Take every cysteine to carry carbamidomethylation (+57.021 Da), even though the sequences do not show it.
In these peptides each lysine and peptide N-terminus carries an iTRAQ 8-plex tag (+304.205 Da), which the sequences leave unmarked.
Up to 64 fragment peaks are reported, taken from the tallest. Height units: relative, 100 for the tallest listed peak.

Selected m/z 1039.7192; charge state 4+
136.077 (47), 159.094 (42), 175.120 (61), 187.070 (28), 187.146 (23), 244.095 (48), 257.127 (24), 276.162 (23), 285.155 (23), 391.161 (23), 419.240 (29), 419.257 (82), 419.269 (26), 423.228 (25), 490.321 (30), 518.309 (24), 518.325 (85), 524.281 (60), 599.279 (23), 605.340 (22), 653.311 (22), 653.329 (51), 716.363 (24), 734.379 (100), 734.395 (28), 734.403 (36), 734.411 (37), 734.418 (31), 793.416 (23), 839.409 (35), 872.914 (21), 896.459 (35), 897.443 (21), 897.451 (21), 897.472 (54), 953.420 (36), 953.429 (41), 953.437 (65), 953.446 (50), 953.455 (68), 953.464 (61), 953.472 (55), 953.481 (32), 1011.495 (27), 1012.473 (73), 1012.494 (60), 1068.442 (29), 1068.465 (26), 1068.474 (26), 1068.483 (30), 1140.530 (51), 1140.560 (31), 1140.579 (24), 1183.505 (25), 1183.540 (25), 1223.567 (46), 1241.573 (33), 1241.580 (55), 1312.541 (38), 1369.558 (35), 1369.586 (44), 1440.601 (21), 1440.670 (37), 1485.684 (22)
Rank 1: NVSEYDQTFDQLAQGVADTTLDAGEDDGGWETFTR
Reliability: 99%
Modifications: only the fixed ones | Intensity explained: 49% | Backbone bonds with an ion: 20 of 34 | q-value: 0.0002
Assignments: 136.077 Imm-Y; 159.094 Imm-W; 175.120 y1; 187.070 internal AD; 244.095 internal DQ; 257.127 internal AQG; 276.162 y2; 285.155 internal QGV; 391.161 internal FDQ; 419.257 b1; 423.228 y3; 490.321 a2; 518.325 b2; 524.281 y4; 605.340 b3; 653.329 y5; 734.395 b4; 839.409 y6; 897.472 b5; 953.446 y8; 1012.494 b6; 1068.474 y9; 1140.560 b7; 1183.505 y10; 1223.567 b8-H2O; 1241.580 b8; 1312.541 y11; 1369.558 y12; 1440.601 y13; 1485.684 b10-H2O

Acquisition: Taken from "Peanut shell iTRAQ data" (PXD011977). Organism of origin: Arachis hypogaea. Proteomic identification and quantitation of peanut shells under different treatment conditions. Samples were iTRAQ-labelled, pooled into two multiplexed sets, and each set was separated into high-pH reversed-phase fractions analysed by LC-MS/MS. Digested with trypsin. The mass spectrometer was TripleTOF 5600.